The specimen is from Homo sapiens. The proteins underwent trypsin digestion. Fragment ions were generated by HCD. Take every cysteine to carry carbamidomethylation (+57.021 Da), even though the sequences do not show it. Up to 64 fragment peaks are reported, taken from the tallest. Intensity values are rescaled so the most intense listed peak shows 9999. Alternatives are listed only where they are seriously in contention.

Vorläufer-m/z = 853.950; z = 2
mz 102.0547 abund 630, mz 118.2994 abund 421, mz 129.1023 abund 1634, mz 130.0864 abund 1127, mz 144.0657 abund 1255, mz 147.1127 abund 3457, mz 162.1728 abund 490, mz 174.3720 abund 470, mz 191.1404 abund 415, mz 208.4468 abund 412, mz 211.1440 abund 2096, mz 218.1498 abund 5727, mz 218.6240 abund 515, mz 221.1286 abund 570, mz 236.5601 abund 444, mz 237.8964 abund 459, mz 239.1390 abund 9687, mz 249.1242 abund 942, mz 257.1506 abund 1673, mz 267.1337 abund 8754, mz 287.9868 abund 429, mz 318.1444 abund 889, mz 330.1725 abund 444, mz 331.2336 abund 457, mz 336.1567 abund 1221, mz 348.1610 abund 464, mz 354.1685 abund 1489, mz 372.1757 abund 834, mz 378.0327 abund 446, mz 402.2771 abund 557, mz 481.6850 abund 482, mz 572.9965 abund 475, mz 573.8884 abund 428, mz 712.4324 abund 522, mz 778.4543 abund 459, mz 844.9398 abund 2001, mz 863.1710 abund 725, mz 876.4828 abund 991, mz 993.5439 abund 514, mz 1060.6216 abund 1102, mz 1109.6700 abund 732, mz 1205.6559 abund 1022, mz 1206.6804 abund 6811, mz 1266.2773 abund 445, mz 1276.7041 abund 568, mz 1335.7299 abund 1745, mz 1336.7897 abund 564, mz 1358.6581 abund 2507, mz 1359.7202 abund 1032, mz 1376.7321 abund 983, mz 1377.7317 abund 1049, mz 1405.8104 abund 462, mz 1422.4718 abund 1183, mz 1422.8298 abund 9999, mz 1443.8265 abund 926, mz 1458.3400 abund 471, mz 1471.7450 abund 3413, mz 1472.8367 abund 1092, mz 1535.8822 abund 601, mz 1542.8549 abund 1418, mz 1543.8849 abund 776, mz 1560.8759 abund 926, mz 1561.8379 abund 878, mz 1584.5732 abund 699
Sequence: [Acetyl]-ELSEPSSTRIYAIAK - highly likely, 90%
Modifications: acetylation on the N-terminus
Formula: C75H123N19O26
Bonds covered: 5 of 14
Protein match: Carbamoyl-phosphate synthase [ammonia], mitochondrial (CPS1, P31327)
Fragment annotation: 147.1127 y1; 218.1498 y2; 331.2336 y3; 1206.6804 y11; 1335.7299 y12; 372.1757 b3; 129.1023 y1-H2O; 130.0864 y1-NH3; 267.1337 b2-H2O; 354.1685 b3-H2O; 1358.6581 b12-H2O; 1471.7450 b13-H2O; 144.0657 a1; 257.1506 a2; 844.9398 p-H2O^2; 102.0547 imm. E